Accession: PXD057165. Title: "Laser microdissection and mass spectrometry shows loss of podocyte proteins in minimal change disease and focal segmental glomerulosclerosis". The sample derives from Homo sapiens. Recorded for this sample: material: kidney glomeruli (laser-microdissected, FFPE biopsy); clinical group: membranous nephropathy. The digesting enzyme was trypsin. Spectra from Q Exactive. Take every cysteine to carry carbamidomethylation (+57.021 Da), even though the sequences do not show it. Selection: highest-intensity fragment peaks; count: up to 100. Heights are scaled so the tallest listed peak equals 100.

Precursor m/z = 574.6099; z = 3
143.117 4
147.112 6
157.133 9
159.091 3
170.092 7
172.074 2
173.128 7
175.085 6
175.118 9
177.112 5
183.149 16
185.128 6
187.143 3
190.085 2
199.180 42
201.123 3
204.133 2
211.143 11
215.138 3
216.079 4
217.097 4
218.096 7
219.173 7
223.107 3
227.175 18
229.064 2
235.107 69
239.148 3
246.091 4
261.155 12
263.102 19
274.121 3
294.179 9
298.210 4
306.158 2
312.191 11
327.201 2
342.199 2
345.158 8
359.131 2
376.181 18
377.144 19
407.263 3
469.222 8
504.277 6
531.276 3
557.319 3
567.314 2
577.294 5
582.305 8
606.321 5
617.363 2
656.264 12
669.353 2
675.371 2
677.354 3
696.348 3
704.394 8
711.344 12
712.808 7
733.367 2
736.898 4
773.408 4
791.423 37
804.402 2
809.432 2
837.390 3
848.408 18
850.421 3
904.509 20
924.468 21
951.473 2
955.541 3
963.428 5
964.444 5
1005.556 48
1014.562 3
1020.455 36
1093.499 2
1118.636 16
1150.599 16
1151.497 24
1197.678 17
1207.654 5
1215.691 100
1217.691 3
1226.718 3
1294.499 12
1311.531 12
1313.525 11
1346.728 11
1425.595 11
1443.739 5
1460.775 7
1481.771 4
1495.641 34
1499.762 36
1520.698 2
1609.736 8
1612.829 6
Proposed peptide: ILALCMGN[Deamidated]HELYMR
Assignment confidence: 0.99
PTMs: deamidation on N8; Chemical formula: C74H120N20O21S3; Calculated monoisotopic mass: 1720.8099 Da; Precursor error: -1.2 ppm; Backbone bonds with an ion: 12 of 13
Peak annotations: 199.18 is a2 | 1020.46 is y8 | 1495.64 is y12 | 1151.50 is y9 | 227.18 is b2 | 848.41 is y6 | 711.34 is y5 | 656.26 is y10 2+ | 1311.53 is y10 | 1294.50 is y10-NH3 | 175.12 is y1 | 582.31 is y4 | 469.22 is y3 | 345.16 is internal ALC | 712.81 is y11 2+ | 963.43 is y7 | 298.21 is b3 | 306.16 is y2